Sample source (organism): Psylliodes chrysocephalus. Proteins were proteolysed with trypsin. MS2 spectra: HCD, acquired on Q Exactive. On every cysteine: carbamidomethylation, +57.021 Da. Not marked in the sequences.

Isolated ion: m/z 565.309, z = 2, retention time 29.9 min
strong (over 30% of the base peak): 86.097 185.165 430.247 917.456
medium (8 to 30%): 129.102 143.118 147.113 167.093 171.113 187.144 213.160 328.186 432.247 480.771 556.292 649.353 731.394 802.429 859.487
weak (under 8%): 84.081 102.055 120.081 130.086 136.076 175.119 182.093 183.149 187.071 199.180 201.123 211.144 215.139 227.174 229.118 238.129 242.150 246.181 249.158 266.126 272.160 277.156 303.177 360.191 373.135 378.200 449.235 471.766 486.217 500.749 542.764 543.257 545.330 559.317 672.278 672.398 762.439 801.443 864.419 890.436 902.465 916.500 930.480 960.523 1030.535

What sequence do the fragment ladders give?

The neutral mass is 1128.603 Da for the 2+ precursor at m/z 565.309.

Reading the y ions from the C-terminus, with water plus a proton (19.018) as the start:
y1 147.113: +128.095 = K
y2 246.181: +99.068 = V
y 432.247: +186.066 = perhaps W, or A + D, or E + G (order unknown)
y 545.330: +113.083 = L/I
y 731.394: +186.064 = perhaps W, or A + D, or E + G (order unknown)
y 802.429: +71.035 = A
y 917.456: +115.027 = D
y 1030.535: +113.079 = L/I
Gap between the last y ion and the whole peptide (MH+): 99.08 = V

Take a proton (1.007) as the start and read the b series from the N-terminus:
b2 213.160: +212.153 = perhaps L/I + V (order unknown)
b3 328.186: +115.026 = D

Partial sequence: VLDA[gap 186.064]L[gap 186.066]VK. L stands for leucine or isoleucine, which have the same mass.

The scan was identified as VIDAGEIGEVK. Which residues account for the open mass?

The gap of 186.064 is GE, calculated 186.064.
The gap of 186.066 is GE, calculated 186.064.
Peptide mass: 1128.603 Da (calculated).

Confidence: very strong, 99%
Matched peaks: imm K-NH3 = 84.081, imm L/I = 86.097, imm E = 102.055, y1-H2O = 129.102, y1-NH3 = 130.086, IG-CO internal = 143.118, y1 = 147.113, IG internal = 171.113, a2 = 185.165, DA internal = 187.071, ID-CO internal = 201.123, b2 = 213.160, ID internal = 229.118, y2 = 246.181, b3 = 328.186, DAGE internal = 373.135, y4 = 432.247, y5 = 545.330, y7 = 731.394, y8 = 802.429, y9 = 917.456, y10 = 1030.535